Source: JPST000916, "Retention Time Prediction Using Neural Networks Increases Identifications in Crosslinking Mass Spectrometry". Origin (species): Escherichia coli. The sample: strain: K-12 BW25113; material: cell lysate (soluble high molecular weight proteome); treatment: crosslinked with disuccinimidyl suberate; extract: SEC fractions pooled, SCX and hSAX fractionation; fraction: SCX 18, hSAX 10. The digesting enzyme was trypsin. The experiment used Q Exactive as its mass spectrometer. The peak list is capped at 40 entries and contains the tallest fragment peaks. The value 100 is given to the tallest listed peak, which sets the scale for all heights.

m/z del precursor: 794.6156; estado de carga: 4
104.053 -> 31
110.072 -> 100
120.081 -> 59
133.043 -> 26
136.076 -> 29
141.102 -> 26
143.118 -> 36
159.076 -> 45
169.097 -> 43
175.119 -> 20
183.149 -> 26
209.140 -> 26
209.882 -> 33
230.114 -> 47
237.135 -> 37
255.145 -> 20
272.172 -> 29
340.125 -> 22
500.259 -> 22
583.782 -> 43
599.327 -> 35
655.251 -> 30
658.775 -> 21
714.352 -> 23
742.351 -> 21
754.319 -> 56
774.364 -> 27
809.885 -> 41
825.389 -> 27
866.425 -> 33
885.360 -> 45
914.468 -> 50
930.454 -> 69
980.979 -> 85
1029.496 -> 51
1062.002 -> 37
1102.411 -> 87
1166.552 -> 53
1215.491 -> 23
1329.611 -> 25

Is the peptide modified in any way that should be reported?
Yes, as follows: oxidation on M5 and carbamidomethylation on C9.

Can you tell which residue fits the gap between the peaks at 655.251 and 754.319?
The separation is 99.068, consistent with valine (V) at residue mass 99.068.

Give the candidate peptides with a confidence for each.
1) DSHPM[Oxidation]AVMC[Carbamidomethyl]GITGALAAFYHDSLDVNNPR	high

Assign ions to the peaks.
175.119 y1, 272.172 y2, 500.259 y4, 599.327 y5, 714.352 y6, 914.468 y8, 1029.496 y9, 1166.552 y10, 583.782 y10++, 1329.611 y11, 774.364 y13++, 809.885 y14++, 866.425 y15++, 930.454 y17++, 980.979 y18++, 340.125 b3, 655.251 b6, 754.319 b7, 885.360 b8, 1102.411 b10, 1215.491 b11, 658.775 b12++, 255.145 y2-NH3, 159.076 internal-TG, 230.114 internal-TGA, 104.053 immonium M, 110.072 immonium H, 120.081 immonium F, 133.043 immonium C(cam), 136.076 immonium Y